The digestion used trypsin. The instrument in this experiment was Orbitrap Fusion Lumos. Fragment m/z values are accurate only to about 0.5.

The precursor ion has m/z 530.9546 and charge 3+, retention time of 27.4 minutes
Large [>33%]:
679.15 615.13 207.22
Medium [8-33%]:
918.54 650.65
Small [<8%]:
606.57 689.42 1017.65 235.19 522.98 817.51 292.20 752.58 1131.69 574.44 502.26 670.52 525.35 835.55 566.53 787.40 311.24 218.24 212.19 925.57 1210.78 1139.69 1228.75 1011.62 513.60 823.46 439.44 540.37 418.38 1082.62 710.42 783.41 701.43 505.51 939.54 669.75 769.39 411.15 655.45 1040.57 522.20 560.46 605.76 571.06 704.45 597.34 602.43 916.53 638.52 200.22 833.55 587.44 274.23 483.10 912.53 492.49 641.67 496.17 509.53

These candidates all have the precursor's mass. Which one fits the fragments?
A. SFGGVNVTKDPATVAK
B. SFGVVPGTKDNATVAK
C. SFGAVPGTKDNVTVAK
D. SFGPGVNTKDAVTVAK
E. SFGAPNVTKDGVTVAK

Candidate E. The counts of b and y ions that match are 9 for A, 8 for B, 10 for C, 9 for D and 18 for E.

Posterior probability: 99%
Interpreted peaks:
  207.22 a2
  218.24 y2
  235.19 b2
  292.20 b3
  418.38 y4
  566.53 y11^2
  615.13 y12^2
  650.65 y13^2
  655.45 b7-18
  679.15 y14^2
  689.42 y7
  752.58 y15^2
  817.51 y8
  918.54 y9
  1131.69 y11
  1210.78 y12-18
  1228.75 y12